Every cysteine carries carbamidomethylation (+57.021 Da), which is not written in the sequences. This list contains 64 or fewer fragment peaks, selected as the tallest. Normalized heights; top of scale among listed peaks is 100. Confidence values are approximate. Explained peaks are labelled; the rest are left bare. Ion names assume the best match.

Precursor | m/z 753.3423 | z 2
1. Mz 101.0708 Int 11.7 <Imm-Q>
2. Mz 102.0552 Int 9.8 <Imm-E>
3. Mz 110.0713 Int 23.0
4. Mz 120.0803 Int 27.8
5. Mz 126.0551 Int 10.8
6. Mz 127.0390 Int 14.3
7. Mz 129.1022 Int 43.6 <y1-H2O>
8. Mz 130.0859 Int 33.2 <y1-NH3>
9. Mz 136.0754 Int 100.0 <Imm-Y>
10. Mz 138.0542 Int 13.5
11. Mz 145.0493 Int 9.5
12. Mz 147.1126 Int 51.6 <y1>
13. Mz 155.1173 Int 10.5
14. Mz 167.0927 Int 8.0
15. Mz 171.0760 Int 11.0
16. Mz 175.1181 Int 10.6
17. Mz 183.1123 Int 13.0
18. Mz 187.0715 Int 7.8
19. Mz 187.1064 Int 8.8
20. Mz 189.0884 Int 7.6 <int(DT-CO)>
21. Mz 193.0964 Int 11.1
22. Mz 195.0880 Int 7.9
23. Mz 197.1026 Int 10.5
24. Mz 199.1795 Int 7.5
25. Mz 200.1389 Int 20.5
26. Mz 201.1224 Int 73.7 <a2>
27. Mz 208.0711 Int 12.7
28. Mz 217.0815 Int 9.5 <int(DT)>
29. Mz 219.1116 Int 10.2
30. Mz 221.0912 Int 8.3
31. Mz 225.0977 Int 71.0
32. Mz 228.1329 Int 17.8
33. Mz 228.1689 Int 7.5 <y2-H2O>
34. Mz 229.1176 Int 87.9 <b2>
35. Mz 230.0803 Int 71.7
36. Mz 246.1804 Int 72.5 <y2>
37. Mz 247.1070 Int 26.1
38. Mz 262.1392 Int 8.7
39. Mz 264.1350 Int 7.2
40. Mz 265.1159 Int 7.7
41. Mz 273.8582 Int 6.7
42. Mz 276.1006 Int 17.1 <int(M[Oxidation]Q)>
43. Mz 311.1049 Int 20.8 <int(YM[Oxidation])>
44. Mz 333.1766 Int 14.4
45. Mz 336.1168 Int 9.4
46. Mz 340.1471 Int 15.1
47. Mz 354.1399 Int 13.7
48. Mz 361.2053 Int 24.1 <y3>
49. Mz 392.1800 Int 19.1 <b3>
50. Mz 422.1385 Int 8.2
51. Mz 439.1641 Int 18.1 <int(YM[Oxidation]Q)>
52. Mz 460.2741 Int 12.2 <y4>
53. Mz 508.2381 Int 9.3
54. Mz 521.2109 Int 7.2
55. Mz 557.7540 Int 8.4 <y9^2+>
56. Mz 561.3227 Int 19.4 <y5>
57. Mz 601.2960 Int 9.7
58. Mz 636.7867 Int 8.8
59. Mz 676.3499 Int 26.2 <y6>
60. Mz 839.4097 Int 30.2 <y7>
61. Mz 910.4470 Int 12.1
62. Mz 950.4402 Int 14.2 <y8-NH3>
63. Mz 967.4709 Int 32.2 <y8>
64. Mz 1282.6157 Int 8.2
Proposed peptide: VEYM[Oxidation]QYDTVDVK
How sure: 0.99
Formula: C66H100N14O24S; Calculated mass: 1504.6756 Da; Mass error: -3.7 ppm; Matched intensity: 56%; Backbone bonds with an ion: 10 of 11; Neutral mass: 1504.670 Da; Stretches of unproven order: V1-E2

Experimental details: Proteolytic enzyme: trypsin. Peptides were fragmented with HCD and the spectra were recorded on Q Exactive.